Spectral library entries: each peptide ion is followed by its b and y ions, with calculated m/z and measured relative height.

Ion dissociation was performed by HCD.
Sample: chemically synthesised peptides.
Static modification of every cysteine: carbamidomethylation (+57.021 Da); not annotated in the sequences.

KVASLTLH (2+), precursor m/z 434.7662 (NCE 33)
156.077 (Intensität 100) y1
228.171 (Intensität 5) b2
269.161 (Intensität 27) y2
299.208 (Intensität 2) b3
370.208 (Intensität 14) y3
386.240 (Intensität 1) b4
483.293 (Intensität 5) y4
499.324 (Intensität 2) b5
570.325 (Intensität 10) y5
600.372 (Intensität 3) b6
641.362 (Intensität 38) y6
713.456 (Intensität 3) b7
740.430 (Intensität 16) y7

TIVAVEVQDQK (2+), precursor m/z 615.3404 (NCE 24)
147.113 (Intensität 3) y1
215.139 (Intensität 95) b2
275.171 (Intensität 7) y2
314.207 (Intensität 39) b3
385.245 (Intensität 29) b4
390.198 (Intensität 12) y3
423.222 (Intensität 8) y7^2+
458.740 (Intensität 1) y8^2+
484.313 (Intensität 8) b5
508.275 (Intensität 28) y9^2+
518.257 (Intensität 12) y4
564.817 (Intensität 1) y10^2+
613.356 (Intensität 6) b6
617.325 (Intensität 21) y5
712.424 (Intensität 3) b7
746.368 (Intensität 52) y6
845.436 (Intensität 50) y7
916.473 (Intensität 77) y8
1015.542 (Intensität 100) y9

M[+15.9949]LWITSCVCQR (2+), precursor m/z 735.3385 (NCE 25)
175.119 (Intensität 4) y1
261.127 (Intensität 35) b2
303.178 (Intensität 3) y2
447.206 (Intensität 68) b3
463.208 (Intensität 12) y3
560.290 (Intensität 17) b4
562.277 (Intensität 6) y4
605.279 (Intensität 15) y9^2+
661.338 (Intensität 7) b5
722.307 (Intensität 12) y5
809.339 (Intensität 34) y6
910.387 (Intensität 100) y7
1007.469 (Intensität 2) b8
1023.471 (Intensität 78) y8
1209.550 (Intensität 58) y9
1322.634 (Intensität 3) y10

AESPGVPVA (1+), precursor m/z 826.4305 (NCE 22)
286.176 (Intensität 35) y3
442.193 (Intensität 2) b5
539.319 (Intensität 33) y6
541.262 (Intensität 100) b6
626.351 (Intensität 10) y7
638.314 (Intensität 2) b7
737.383 (Intensität 11) b8

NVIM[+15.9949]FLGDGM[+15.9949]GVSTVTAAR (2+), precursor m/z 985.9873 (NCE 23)
175.119 (Intensität 20) y1
418.241 (Intensität 60) y4
474.238 (Intensität 20) b4
621.307 (Intensität 40) b5
705.389 (Intensität 80) y7
734.391 (Intensität 60) b6
822.890 (Intensität 40) y16^2+
861.479 (Intensität 40) y9
879.432 (Intensität 60) y17^2+
906.439 (Intensität 20) b8
928.966 (Intensität 20) y18^2+
1065.536 (Intensität 40) y11
1237.584 (Intensität 100) y13
1350.668 (Intensität 20) y14

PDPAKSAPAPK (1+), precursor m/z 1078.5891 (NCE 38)
147.113 (Intensität 6) y1
213.087 (Intensität 36) b2
244.166 (Intensität 100) y2
310.140 (Intensität 14) b3
315.203 (Intensität 10) y3
381.177 (Intensität 30) b4
412.255 (Intensität 54) y4
483.293 (Intensität 14) y5
509.272 (Intensität 13) b5
570.325 (Intensität 23) y6
596.304 (Intensität 11) b6
667.341 (Intensität 13) b7
866.509 (Intensität 29) y9

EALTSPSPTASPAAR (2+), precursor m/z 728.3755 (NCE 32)
175.119 (Intensität 3) y1
201.087 (Intensität 20) b2
314.171 (Intensität 8) b3
385.711 (Intensität 15) y8^2+
414.246 (Intensität 7) y4
415.219 (Intensität 4) b4
429.227 (Intensität 3) y9^2+
477.754 (Intensität 11) y10^2+
501.278 (Intensität 6) y5
521.270 (Intensität 7) y11^2+
572.315 (Intensität 4) y6
673.363 (Intensität 3) y7
770.416 (Intensität 27) y8
857.448 (Intensität 9) y9
954.500 (Intensität 100) y10
1041.532 (Intensität 29) y11
1142.580 (Intensität 18) y12
1255.664 (Intensität 1) y13

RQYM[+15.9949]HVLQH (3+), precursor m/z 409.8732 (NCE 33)
156.077 (Intensität 100) y1
284.135 (Intensität 6) y2
285.167 (Intensität 17) b2
298.136 (Intensität 2) b4^2+
317.177 (Intensität 6) y5^2+
366.666 (Intensität 24) b5^2+
397.219 (Intensität 15) y3
416.200 (Intensität 8) b6^2+
448.230 (Intensität 31) b3
472.742 (Intensität 3) b7^2+
496.288 (Intensität 12) y4
595.266 (Intensität 22) b4
633.347 (Intensität 5) y5
732.325 (Intensität 18) b5

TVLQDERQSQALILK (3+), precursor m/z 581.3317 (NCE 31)
147.113 (Intensität 8) y1
201.123 (Intensität 26) b2
260.197 (Intensität 11) y2
314.207 (Intensität 2) b3
373.281 (Intensität 4) y3
486.365 (Intensität 2) y4
528.830 (Intensität 1) y9^2+
529.267 (Intensität 5) b9^2+
557.402 (Intensität 1) y5
593.351 (Intensität 15) y10^2+
650.865 (Intensität 16) y11^2+
714.894 (Intensität 28) y12^2+
771.436 (Intensität 100) y13^2+
820.970 (Intensität 4) y14^2+

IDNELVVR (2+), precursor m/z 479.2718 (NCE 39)
175.119 (Intensität 57) y1
229.118 (Intensität 24) b2
274.187 (Intensität 26) y2
343.161 (Intensität 5) b3
373.256 (Intensität 38) y3
472.204 (Intensität 18) b4
486.340 (Intensität 60) y4
615.382 (Intensität 24) y5
729.425 (Intensität 84) y6
783.425 (Intensität 1) b7
844.452 (Intensität 100) y7

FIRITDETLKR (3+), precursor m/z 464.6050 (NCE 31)
175.119 (Intensität 46) y1
208.653 (Intensität 15) y3^2+
209.134 (Intensität 3) b3^2+
259.176 (Intensität 57) y4^2+
261.160 (Intensität 9) b2
265.676 (Intensität 3) b4^2+
303.214 (Intensität 64) y2
316.200 (Intensität 6) b5^2+
323.698 (Intensität 56) y5^2+
373.713 (Intensität 16) b6^2+
381.211 (Intensität 8) y6^2+
416.298 (Intensität 79) y3
417.261 (Intensität 12) b3
431.735 (Intensität 5) y7^2+
438.235 (Intensität 8) b7^2+
488.277 (Intensität 4) y8^2+
488.759 (Intensität 5) b8^2+
517.346 (Intensität 71) y4
530.345 (Intensität 10) b4
566.328 (Intensität 57) y9^2+
622.870 (Intensität 58) y10^2+
631.393 (Intensität 9) b5
646.388 (Intensität 23) y5
746.420 (Intensität 100) b6
761.415 (Intensität 17) y6
862.463 (Intensität 4) y7
875.462 (Intensität 32) b7
976.510 (Intensität 9) b8
1089.594 (Intensität 1) b9